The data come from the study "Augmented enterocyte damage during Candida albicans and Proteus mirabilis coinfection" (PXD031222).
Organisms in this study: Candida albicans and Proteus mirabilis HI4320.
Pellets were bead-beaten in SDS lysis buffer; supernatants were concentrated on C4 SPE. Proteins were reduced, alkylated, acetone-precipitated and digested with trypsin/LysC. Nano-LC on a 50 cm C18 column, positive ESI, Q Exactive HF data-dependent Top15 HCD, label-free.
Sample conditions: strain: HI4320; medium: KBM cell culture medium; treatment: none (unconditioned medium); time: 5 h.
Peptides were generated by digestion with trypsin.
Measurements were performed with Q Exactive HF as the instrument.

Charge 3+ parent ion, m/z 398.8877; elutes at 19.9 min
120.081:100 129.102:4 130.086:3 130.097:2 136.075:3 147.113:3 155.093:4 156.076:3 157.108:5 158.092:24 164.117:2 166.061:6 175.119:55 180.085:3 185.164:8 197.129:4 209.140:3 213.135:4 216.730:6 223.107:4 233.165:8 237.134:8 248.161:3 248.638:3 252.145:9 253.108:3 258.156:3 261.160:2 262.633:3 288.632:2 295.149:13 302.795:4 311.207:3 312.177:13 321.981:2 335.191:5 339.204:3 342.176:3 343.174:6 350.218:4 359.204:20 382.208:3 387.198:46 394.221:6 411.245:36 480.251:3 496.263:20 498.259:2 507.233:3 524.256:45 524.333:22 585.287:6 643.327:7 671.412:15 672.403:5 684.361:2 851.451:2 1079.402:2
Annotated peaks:
Imm-F	120.081
y1-H2O	157.108
y1-NH3	158.092
y1	175.119
VH-CO internal	209.140
FI-CO internal	233.165
VH internal	237.134
b2	258.156
FI internal	261.160
b4++	262.633
y2-NH3	295.149
y2	312.177
IVH internal	350.218
a3	359.204
b3	387.198
y3-NH3	394.221
y3	411.245
a4	496.263
b4-NH3	507.233
b4	524.256
y4	524.333
Possible identities:
1) RTEHFIVHR, 99%
Theoretical neutral mass: 1193.6418 Da; Precursor mass error: -0.4 ppm; Matched intensity: 74%; Backbone bonds with an ion: 7 of 8; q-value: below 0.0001; Species: Proteus mirabilis; Measured neutral mass: 1193.641 Da